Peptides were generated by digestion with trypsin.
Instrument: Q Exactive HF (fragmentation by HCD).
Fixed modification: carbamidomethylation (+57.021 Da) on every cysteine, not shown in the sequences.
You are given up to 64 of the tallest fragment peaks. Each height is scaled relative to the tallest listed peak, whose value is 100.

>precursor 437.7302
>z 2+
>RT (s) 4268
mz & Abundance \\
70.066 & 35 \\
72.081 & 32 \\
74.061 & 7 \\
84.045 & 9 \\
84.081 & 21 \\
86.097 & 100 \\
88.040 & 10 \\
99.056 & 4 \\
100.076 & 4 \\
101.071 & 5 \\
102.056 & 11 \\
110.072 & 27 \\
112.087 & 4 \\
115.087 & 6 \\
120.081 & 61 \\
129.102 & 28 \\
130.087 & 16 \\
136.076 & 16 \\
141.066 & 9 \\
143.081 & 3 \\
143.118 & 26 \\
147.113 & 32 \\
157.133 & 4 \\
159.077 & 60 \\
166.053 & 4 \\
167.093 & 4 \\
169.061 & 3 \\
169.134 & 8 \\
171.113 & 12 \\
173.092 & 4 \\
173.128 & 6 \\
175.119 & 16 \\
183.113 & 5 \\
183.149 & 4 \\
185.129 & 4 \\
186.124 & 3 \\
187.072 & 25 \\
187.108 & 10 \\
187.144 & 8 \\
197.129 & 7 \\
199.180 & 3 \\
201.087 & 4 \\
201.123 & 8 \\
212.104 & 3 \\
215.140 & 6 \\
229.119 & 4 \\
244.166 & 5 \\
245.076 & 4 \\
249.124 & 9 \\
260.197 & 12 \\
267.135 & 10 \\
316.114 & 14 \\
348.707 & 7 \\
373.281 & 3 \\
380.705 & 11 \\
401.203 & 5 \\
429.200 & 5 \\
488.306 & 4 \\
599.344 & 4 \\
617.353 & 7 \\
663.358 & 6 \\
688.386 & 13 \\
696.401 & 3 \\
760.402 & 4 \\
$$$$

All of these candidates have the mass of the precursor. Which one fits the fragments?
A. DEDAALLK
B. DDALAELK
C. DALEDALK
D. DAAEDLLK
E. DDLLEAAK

Answer D: DAAEDLLK. In terms of matched b and y ions, the counts are 4 for A, 2 for B, 5 for C, 7 for D and 1 for E.

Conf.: 99%
Peak labels:
  86.10 imm L/I
  159.08 a2
  147.11 y1
  129.10 y1-H2O
  187.07 b2
  84.08 imm K-NH3
  130.09 y1-NH3
  316.11 internal AED
  688.39 y6
  260.20 y2
  102.06 imm E
  88.04 a1
  84.05 imm E-H2O
  617.35 y5
  429.20 internal AEDL
  488.31 y4
  599.34 y5-H2O
  373.28 y3
  169.06 b2-H2O